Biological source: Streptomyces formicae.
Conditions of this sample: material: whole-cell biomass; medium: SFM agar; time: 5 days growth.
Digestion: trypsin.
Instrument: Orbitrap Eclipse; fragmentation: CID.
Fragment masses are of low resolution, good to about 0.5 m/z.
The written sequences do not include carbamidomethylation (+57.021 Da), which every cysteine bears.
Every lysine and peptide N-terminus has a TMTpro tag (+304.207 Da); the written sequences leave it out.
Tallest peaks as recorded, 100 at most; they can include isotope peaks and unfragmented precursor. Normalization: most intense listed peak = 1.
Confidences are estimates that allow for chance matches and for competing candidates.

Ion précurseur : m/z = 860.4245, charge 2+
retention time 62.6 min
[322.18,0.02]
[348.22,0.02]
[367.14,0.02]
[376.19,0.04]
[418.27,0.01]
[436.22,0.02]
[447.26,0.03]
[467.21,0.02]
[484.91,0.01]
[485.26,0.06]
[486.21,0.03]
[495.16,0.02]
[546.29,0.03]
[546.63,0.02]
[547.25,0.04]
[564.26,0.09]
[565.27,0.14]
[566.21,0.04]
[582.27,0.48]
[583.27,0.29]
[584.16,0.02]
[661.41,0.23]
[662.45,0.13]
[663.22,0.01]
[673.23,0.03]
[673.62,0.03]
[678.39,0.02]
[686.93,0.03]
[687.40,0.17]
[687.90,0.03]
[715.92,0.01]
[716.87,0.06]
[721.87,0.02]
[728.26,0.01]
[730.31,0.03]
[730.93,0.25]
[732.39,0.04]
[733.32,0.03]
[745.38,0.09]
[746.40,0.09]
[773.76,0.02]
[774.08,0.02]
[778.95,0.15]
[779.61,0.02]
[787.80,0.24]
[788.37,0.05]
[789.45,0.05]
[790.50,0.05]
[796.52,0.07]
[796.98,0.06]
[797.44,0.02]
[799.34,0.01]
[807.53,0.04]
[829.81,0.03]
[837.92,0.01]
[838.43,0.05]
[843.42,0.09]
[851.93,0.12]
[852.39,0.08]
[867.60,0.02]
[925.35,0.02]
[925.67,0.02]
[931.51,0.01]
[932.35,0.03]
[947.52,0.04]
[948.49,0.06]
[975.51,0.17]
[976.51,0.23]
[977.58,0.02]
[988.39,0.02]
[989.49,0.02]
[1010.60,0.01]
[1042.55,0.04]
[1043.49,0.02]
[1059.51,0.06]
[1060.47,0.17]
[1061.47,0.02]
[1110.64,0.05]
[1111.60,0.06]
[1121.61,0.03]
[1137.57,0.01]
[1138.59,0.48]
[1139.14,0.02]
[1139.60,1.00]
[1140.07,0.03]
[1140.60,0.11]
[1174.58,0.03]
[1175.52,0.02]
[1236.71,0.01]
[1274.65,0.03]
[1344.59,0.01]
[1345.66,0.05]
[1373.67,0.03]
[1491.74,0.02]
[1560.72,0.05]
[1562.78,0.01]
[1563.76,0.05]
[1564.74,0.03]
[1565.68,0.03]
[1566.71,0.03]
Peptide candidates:
#1 AAVDAGWYPHSNQ, 99%
Modifications: only the fixed ones; Bonds covered: 9 of 12; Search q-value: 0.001; Measured neutral mass: 1718.834 Da
Peak identities: y4 485.26; y5 582.27; y6 745.38; y8 988.39; y9 1059.51; y10 1174.58; b1 376.19; b2 447.26; b3 546.29; b4 661.41; b5 732.39; b6 789.45; b7 975.51; b8 1138.59; y4-H2O 467.21; y5-H2O 564.26; y5-NH3 565.27; a7 947.52; a8 1110.64; y5-NH3 isotope 566.21; b4 isotope 662.45; y10 isotope 1175.52